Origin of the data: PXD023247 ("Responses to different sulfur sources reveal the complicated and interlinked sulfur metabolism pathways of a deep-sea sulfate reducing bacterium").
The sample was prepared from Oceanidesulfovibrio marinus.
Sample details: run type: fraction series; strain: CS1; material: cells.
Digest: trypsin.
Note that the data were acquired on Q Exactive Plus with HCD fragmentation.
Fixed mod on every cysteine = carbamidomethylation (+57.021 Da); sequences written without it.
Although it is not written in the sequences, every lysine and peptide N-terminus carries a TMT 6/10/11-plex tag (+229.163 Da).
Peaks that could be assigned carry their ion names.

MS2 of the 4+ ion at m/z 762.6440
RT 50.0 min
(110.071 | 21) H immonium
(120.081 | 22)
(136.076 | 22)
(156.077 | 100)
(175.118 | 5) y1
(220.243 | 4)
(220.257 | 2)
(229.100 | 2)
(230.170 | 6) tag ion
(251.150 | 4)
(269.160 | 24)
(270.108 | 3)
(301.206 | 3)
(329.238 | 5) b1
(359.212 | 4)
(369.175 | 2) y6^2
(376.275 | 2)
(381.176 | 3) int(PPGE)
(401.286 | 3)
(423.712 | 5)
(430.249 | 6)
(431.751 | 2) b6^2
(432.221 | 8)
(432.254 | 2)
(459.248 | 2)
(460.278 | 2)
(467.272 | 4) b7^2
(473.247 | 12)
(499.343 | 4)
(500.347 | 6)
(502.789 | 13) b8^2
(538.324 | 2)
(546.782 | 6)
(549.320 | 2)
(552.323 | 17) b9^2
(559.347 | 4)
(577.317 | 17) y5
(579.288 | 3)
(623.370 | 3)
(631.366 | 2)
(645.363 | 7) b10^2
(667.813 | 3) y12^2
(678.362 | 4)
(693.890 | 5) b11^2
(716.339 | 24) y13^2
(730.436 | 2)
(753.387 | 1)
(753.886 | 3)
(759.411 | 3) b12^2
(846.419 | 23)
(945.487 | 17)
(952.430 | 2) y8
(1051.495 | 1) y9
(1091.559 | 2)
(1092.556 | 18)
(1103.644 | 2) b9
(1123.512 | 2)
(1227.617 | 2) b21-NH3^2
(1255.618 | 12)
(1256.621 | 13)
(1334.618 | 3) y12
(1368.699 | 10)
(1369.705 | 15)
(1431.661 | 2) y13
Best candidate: VPVAEHAAVWPMVPPGEVNTCMLSAR (very high, 99%)
Modified residues: only the fixed ones
Chemical formula: C132[13C]4H216N35[15N]O37S3
Mass error: +2.5 ppm
Share of listed intensity explained: 28%
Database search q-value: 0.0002
Neutral mass: 3046.547 Da
Order not fixed by the main ion series: P2-H6, P15-E17, N19-T20, M22-A25